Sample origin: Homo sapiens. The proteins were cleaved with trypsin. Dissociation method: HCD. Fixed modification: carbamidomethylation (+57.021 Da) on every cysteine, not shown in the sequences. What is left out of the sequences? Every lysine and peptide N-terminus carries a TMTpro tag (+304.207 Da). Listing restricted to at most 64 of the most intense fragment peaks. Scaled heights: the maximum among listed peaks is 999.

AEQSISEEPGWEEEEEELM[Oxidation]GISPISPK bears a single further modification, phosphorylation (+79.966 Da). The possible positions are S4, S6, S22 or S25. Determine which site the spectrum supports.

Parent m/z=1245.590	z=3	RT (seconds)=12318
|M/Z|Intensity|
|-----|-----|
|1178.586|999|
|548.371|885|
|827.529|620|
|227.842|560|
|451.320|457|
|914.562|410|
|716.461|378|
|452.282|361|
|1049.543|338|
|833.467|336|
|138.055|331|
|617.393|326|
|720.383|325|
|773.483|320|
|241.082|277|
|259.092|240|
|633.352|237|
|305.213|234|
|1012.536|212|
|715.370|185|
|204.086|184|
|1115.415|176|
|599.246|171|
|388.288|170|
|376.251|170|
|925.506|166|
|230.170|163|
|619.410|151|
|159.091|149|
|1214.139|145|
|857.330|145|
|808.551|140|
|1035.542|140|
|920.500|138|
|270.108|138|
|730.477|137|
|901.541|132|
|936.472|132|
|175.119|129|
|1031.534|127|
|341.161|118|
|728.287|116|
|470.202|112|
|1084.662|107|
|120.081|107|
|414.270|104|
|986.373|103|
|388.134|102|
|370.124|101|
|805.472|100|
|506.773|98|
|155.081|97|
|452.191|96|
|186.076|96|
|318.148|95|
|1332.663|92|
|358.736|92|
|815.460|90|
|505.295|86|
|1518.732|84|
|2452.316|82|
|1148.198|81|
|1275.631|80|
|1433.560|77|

The modified residue is S25: AEQSISEEPGWEEEEEELM[Oxidation]GISPIS[Phospho]PK. Ion(s) y3+ at 715.370 and y5+ at 925.506: match for S25, no match for S22. There is a fit between y6+ at 1012.536, b7+ at 1049.543 and b8+ at 1178.586 and S25, and none between y6+ at 1012.536, b7+ at 1049.543 and b8+ at 1178.586 and S6. Modification at S25 explains b5+ at 833.467, b7+ at 1049.543 and b8+ at 1178.586; modification at S4 does not.

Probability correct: 99%
Peaks accounted for:
mz,ion
155.081,int PG
159.091,immonium W
241.082,int EE-H2O
259.092,int EE
305.213,intact tag
318.148,int LM[Oxidation]G
341.161,int PGW
370.124,int EEE-H2O
376.251,b1+
388.134,int EEE
414.270,y5-H3PO4++
451.320,y1+
470.202,int EPGW
505.295,b2+
506.773,y6++
548.371,y2+
599.246,int PGWEE
617.393,y3-H3PO4+
633.352,b3+
715.370,y3+
720.383,b4+
728.287,int PGWEEE
730.477,y4-H3PO4+
805.472,a5+
815.460,b5-H2O+
827.529,y5-H3PO4+
833.467,b5+
914.562,y6-H3PO4+
920.500,b6+
925.506,y5+
1012.536,y6+
1031.534,b7-H2O+
1049.543,b7+
1084.662,y8-H3PO4+
1178.586,b8+
1275.631,b9+
1332.663,b10+
1518.732,b11+